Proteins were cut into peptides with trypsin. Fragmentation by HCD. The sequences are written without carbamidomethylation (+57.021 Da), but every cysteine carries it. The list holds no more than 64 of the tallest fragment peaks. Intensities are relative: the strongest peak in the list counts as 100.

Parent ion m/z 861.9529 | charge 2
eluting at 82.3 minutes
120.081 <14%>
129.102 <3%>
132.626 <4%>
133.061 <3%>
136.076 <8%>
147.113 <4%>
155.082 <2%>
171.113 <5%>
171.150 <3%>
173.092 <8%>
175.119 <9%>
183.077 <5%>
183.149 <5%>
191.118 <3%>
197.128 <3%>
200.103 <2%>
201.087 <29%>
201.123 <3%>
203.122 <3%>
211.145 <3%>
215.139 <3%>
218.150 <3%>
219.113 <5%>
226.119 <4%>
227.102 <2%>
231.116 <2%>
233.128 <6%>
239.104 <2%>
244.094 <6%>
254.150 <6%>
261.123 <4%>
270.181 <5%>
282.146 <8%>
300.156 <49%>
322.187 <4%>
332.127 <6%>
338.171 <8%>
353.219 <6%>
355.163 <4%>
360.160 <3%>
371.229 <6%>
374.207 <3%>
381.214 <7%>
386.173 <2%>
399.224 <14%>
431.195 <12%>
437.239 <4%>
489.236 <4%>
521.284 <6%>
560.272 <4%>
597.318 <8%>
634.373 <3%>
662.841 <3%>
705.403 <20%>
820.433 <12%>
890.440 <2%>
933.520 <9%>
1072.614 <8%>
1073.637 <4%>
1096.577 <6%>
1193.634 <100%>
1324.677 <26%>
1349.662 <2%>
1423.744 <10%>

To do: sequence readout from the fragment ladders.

Neutral mass 1721.891 Da (precursor m/z 861.9529, 2+).

From the C-terminus, the y series, with water plus one proton (19.018) as its origin:
y1 175.119: +156.101 = R
y2 322.187: +147.068 = F
y4 521.284: +199.097 = tentatively A + Q, order unknown
y5 634.373: +113.089 = L/I
y6 705.403: +71.030 = A
y7 820.433: +115.030 = D
y8 933.520: +113.087 = L/I
y9 1096.577: +163.057 = Y
y10 1193.634: +97.057 = P
y11 1324.677: +131.043 = M
y12 1423.744: +99.067 = V
Beyond the last y ion, up to the whole peptide (MH+): 299.15 = tentatively L/I + W, order unknown

The b-ion series, read from the N-terminus, with a start of 1.007 (one proton):
b2 201.087: +200.080 = tentatively A + E, order unknown
b3 300.156: +99.069 = V
b4 399.224: +99.068 = V

From these steps alone: (200.080 Da)VVMPYLDAL(199.097 Da)FR. Mass does not tell L from I, so L stands for either.

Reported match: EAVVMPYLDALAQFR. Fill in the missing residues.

Gap 200.080 -> EA (200.080)
Gap 199.097 -> AQ (199.096)
The whole peptide comes to 1721.881 Da, against 1721.891 measured.

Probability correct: 0.99
Labelled peaks:
immonium F 120.081
immonium Y 136.076
int AV 171.113
a2 173.092
y1 175.119
b2-H2O 183.077
int AQ 200.103
b2 201.087
int VM-CO 203.122
int VM 231.116
int PY-CO 233.128
int PY 261.123
int AVV 270.181
b3-H2O 282.146
b3 300.156
y2 322.187
a4 371.229
int PYL 374.207
b4-H2O 381.214
b4 399.224
int PYLD 489.236
y4 521.284
int PYLDA 560.272
y10++ 597.318
y5 634.373
y11++ 662.841
y6 705.403
y7 820.433
y8 933.520
y9 1096.577
y10 1193.634
y11 1324.677
y12 1423.744